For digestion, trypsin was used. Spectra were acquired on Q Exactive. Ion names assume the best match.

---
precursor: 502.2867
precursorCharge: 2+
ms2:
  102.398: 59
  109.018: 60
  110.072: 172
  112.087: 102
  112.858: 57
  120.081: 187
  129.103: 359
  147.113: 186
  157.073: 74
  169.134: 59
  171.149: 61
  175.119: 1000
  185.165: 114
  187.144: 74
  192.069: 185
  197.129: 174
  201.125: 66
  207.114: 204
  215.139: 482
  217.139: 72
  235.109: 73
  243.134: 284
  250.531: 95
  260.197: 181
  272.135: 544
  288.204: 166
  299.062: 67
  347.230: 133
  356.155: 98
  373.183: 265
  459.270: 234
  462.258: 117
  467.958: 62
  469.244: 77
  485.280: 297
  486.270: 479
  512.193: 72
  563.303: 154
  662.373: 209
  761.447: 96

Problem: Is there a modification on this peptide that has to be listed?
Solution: Yes. On the peptide: deamidation on N6.

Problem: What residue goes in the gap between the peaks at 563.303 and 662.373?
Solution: Peak-to-peak difference 99.070; matches valine (V), residue mass 99.068.

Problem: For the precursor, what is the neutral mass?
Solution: Neutral mass: 1002.559 Da; formula: (m/z − 1.00728) × 2.

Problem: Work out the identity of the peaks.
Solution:
- y1, 147.113
- y2, 260.197
- y3, 347.230
- y4, 462.258
- y5, 563.303
- y6, 662.373
- y7, 761.447
- b2, 243.134
- y1-H2O, 129.103
- a2, 215.139

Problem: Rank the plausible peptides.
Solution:
  ELVVTN[+0.9840]SIK, 99%

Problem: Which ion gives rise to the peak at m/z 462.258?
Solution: mz=462.258; ion=y4; description=the last 4 residues (NSIK), charge 1+

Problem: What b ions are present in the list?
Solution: b2.

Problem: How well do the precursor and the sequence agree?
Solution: Referenced to the computed m/z of 502.2871, the error is -0.9 ppm.

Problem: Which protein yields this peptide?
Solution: Ribose-phosphate pyrophosphokinase (prs, P14193), residues 272 to 280.